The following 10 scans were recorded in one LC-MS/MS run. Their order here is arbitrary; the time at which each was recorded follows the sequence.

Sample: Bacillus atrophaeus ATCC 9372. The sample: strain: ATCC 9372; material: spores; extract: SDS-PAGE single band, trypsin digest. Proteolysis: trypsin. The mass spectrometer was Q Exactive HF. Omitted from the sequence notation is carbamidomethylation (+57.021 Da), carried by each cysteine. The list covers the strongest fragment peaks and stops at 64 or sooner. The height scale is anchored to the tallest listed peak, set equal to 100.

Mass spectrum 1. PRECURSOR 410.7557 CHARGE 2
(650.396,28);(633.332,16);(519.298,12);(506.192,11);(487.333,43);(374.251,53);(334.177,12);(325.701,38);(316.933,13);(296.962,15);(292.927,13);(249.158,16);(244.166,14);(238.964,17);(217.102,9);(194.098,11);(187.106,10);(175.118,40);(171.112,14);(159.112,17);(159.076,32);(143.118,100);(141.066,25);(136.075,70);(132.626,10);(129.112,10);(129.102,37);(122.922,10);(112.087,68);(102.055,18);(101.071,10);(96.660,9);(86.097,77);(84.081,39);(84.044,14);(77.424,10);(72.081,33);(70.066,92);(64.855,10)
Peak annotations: imm(K-NH3) 84.08 | imm(L/I) 86.10 | imm(R-NH3) 112.09 | imm(R) 129.11 | imm(Y) 136.08 | a2 143.12 | b2 171.11 | y1 175.12 | y5^2+ 325.70 | b3 334.18 | y3 374.25 | y4 487.33 | y5 650.40
Interpretation: GIYLAKR - 98%
Retention time: 25.2 min

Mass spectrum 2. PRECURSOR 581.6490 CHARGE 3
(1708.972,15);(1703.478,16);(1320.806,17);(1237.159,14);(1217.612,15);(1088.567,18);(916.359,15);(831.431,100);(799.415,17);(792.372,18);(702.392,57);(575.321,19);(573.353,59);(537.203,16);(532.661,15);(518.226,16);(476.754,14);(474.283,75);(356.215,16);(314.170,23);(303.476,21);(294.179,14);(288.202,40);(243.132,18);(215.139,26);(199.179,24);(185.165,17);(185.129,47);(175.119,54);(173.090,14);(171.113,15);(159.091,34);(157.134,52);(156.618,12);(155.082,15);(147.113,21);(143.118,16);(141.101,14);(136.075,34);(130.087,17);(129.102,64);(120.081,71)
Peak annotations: internal-GI-CO 143.12 | a2 157.13 | imm(W) 159.09 | internal-GI 171.11 | y1 175.12 | b2 185.13 | internal-LE-CO 215.14 | internal-LE 243.13 | y2 288.20 | b3 314.17 | internal-LEI 356.22 | y3 474.28 | y4 573.35 | y5 702.39 | b8 799.42 | y6 831.43 | y9 1088.57 | y10 1217.61
Interpretation: ALEIVESGIEEVWIR - 99%
Retention time: 115.3 min

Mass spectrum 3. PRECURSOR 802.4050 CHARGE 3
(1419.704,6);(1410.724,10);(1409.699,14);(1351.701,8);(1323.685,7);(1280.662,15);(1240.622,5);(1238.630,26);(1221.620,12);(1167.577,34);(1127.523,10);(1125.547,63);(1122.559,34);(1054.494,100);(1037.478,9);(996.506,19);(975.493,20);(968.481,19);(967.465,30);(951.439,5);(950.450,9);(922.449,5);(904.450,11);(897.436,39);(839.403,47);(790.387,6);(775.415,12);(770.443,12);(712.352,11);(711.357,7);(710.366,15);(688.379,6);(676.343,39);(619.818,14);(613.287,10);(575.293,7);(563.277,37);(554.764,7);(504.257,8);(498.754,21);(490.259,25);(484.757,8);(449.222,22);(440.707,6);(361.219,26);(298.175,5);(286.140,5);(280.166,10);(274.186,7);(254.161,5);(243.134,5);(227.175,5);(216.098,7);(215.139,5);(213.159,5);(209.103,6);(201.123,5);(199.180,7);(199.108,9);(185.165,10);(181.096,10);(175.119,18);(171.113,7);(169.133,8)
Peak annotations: y1 175.12 | internal-LL-CO 199.18 | internal-LS 201.12 | internal-EL-CO 215.14 | internal-SQ 216.10 | internal-LL 227.18 | internal-EL 243.13 | b2 254.16 | y2 274.19 | internal-GVE 286.14 | y3 361.22 | b8-NH3^2+ 440.71 | b8^2+ 449.22 | y4 490.26 | b9^2+ 498.75 | b10-NH3^2+ 554.76 | b10^2+ 563.28 | y9-H2O^2+ 575.29 | b5 613.29 | b11^2+ 619.82 | y5 676.34 | b13-NH3^2+ 711.36 | b6 712.35 | y6 839.40 | b8 897.44 | y7 967.47 | b9 996.51 | y8 1054.49 | b10 1125.55 | y9 1167.58 | b11 1238.63 | y10 1280.66 | y11 1409.70
Interpretation: RPNMNVQGVELLSQYWESVR - 99%
Retention time: 110.9 min

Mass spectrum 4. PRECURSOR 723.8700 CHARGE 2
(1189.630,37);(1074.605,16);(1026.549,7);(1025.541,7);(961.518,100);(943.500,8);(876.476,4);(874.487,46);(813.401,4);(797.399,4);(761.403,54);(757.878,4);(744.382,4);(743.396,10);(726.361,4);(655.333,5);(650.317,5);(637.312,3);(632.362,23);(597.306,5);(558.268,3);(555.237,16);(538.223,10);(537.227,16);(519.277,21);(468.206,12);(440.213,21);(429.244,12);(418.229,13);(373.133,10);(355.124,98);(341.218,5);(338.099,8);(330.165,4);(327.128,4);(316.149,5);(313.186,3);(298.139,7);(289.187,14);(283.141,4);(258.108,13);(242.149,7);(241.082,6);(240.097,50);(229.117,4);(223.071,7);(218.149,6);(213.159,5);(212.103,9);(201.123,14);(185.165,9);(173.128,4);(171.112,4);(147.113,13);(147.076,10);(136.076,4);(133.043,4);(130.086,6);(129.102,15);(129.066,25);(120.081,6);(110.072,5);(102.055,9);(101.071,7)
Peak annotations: imm(Q) 101.07 | a1 102.06 | y1-H2O 129.10 | y1-NH3 130.09 | y1 147.11 | y2-NH3 201.12 | y2 218.15 | internal-DL 229.12 | b2-H2O 240.10 | b2-NH3 241.08 | b2 258.11 | y3 289.19 | internal-DLS-H2O 298.14 | internal-DLS 316.15 | internal-SIE 330.17 | b3-H2O 355.12 | b3 373.13 | y4 418.23 | b4-H2O 468.21 | y5 519.28 | b5-H2O 555.24 | y6 632.36 | y7-H2O 743.40 | y7-NH3 744.38 | y7 761.40 | y8 874.49 | y9-H2O 943.50 | y9 961.52 | y10 1074.61 | y11 1189.63
Interpretation: EQDLSIELTEAAK - 99%
Retention time: 85.8 min

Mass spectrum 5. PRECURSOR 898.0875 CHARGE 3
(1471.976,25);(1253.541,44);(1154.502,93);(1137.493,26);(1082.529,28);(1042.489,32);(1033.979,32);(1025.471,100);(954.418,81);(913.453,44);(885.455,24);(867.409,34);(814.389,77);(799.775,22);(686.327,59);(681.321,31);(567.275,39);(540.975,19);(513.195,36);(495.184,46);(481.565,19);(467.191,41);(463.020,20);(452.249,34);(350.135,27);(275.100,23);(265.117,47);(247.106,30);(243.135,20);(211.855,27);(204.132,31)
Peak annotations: y2 204.13 | a2 265.12 | b2-H2O 275.10 | b3 350.14 | y4 452.25 | b4-H2O 495.18 | b4 513.20 | y5 567.28 | y6 681.32 | y7 867.41 | y8 954.42 | y9 1025.47 | y18^2+ 1033.98 | y10-NH3 1137.49 | y10 1154.50
Interpretation: EYGYIPKTETEQVEASWNDTFGK - 99%
Retention time: 103.0 min

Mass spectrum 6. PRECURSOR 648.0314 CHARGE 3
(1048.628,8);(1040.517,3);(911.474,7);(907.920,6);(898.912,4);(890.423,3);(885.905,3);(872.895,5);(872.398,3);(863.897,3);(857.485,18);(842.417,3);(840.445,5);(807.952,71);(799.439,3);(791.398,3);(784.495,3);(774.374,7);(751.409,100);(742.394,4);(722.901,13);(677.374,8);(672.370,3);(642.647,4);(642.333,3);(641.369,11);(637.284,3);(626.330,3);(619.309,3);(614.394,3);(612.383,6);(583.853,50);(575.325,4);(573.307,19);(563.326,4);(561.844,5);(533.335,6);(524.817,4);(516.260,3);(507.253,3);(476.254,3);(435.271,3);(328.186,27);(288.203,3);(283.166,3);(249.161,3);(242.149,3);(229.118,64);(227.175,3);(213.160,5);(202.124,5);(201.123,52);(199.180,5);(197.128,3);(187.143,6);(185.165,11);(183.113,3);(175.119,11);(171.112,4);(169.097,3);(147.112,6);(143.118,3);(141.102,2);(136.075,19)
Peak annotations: imm(Y) 136.08 | internal-IG-CO 143.12 | internal-IG 171.11 | y1 175.12 | internal-LV-CO 185.17 | a2 201.12 | internal-LV 213.16 | b2 229.12 | y2 288.20 | b3 328.19 | y9-NH3^2+ 524.82 | y9^2+ 533.34 | y10^2+ 583.85 | y5 612.38 | y11^2+ 641.37 | y12^2+ 722.90 | y13^2+ 751.41 | y14-NH3^2+ 799.44 | y14^2+ 807.95 | y15^2+ 857.49 | y9-NH3 1048.63
Interpretation: DLVIGYDTPLSRPLNLR - 99%
Retention time: 108.4 min

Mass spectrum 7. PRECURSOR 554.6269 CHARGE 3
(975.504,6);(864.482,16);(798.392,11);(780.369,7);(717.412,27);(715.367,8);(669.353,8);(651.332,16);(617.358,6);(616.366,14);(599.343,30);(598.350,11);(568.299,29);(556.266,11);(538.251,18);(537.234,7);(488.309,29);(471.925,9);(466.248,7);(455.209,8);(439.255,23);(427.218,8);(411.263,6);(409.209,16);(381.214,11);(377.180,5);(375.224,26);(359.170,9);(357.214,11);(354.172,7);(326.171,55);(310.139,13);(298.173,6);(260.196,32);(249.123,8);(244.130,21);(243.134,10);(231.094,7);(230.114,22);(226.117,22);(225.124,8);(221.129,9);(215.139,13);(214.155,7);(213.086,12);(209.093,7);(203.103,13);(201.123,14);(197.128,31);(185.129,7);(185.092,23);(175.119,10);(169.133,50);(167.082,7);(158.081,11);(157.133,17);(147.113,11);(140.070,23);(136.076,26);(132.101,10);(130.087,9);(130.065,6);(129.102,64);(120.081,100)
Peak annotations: imm(F) 120.08 | y1 132.10 | internal-PV-CO 169.13 | internal-PV 197.13 | a2 203.10 | b2-H2O 213.09 | internal-EL-CO 215.14 | internal-FT-CO 221.13 | internal-EL-H2O 225.12 | internal-TQ 230.11 | b2 231.09 | internal-EL 243.13 | internal-DK 244.13 | internal-FT 249.12 | y2 260.20 | b3-H2O 310.14 | internal-PVE 326.17 | y3-H2O 357.21 | internal-FTQ-H2O 359.17 | y3 375.22 | internal-FTQ 377.18 | b4-H2O 409.21 | b4 427.22 | internal-PVEL 439.26 | y4 488.31 | b5-H2O 538.25 | b5 556.27 | internal-PVELE 568.30 | y5-H2O 598.35 | y5-NH3 599.34 | y5 616.37 | b6-H2O 651.33 | b6 669.35 | internal-PVELEF 715.37 | y6 717.41 | b7-H2O 780.37 | b7 798.39 | y7 864.48 | y8-H2O 975.50
Interpretation: ETPVELEFTQIDKL - 99%
Retention time: 113.2 min

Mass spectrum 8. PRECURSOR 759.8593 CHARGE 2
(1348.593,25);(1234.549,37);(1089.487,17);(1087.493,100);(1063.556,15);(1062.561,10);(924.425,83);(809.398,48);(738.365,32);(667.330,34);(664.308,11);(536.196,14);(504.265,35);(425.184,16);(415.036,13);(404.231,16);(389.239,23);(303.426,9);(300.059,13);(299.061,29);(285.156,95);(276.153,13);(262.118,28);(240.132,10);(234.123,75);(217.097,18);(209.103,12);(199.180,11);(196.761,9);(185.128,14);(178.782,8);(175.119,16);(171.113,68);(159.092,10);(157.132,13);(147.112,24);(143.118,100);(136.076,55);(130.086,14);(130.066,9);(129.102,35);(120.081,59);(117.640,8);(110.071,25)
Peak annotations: imm(F) 120.08 | y1-H2O 129.10 | y1-NH3 130.09 | imm(Y) 136.08 | a2 143.12 | y1 147.11 | b2 171.11 | internal-NF-CO 234.12 | internal-NF 262.12 | y2 276.15 | b3 285.16 | y3 389.24 | internal-NFY 425.18 | y4 504.27 | y5 667.33 | y6 738.37 | y7 809.40 | y8 924.43 | y9 1087.49 | y10 1234.55 | y11 1348.59
Interpretation: AVNFYDAAYDLEK - 99%
Retention time: 101.3 min

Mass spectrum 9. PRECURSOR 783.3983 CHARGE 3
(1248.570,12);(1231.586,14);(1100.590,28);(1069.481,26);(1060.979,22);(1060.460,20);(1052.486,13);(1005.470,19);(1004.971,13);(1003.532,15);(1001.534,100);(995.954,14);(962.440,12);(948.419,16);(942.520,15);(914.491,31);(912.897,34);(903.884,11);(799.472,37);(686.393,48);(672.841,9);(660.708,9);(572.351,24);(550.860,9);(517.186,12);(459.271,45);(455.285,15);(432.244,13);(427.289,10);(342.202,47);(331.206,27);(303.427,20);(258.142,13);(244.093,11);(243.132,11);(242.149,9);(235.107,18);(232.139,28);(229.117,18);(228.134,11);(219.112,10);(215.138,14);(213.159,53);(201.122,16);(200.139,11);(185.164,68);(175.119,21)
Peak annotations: y1 175.12 | a2 185.16 | internal-QV-CO 200.14 | internal-VE-CO 201.12 | b2 213.16 | internal-EI-CO 215.14 | internal-QV 228.13 | internal-VE 229.12 | y2 232.14 | internal-IQ 242.15 | internal-EI 243.13 | y3 331.21 | b3 342.20 | a4 427.29 | b4 455.29 | y4 459.27 | y5 572.35 | y6 686.39 | y7 799.47 | y8 914.49 | y9 1001.53 | y10 1100.59 | b11 1248.57
Interpretation: LVEIYNSGDEQVSDLNIQVGR - 99%
Retention time: 105.4 min

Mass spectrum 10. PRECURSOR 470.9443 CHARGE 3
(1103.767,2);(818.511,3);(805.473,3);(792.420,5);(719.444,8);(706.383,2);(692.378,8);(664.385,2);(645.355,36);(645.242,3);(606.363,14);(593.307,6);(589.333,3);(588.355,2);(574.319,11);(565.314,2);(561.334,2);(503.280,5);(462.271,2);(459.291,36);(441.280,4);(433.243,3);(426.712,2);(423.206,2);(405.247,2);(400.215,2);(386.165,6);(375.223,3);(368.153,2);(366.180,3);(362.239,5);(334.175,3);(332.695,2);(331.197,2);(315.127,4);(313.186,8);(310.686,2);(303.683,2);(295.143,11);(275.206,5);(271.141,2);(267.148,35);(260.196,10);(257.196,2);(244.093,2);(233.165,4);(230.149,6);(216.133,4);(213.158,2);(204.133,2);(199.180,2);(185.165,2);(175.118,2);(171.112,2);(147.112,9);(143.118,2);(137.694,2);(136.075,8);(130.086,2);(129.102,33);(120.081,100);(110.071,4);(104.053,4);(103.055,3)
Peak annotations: imm(M) 104.05 | imm(F) 120.08 | y1-H2O 129.10 | y1-NH3 130.09 | imm(Y) 136.08 | internal-GI-CO 143.12 | y1 147.11 | internal-GI 171.11 | internal-IV-CO 185.17 | internal-IV 213.16 | internal-SK 216.13 | y4^2+ 230.15 | y2-H2O 257.20 | y2 275.21 | y5^2+ 303.68 | internal-PSK 313.19 | internal-YGI 334.18 | y3 362.24 | b3 423.21 | internal-YGIV 433.24 | y4-H2O 441.28 | y4 459.29 | internal-KYGI 462.27 | a5 565.31 | y5-H2O 588.36 | y5-NH3 589.33 | b5 593.31 | y5 606.36 | a6 664.39 | b6 692.38 | y6 719.44 | y7 818.51
Interpretation: MKYGIVLFPSKK - 99%
Looks chimeric with: FFAAGADIK, 2+, precursor 470.25. Ions: y2 260.20 | b2 295.14 | b3 366.18 | y3 375.22 | y5 503.28 | y6 574.32 | y7 645.36 | y8 792.42
Retention time: 65.2 min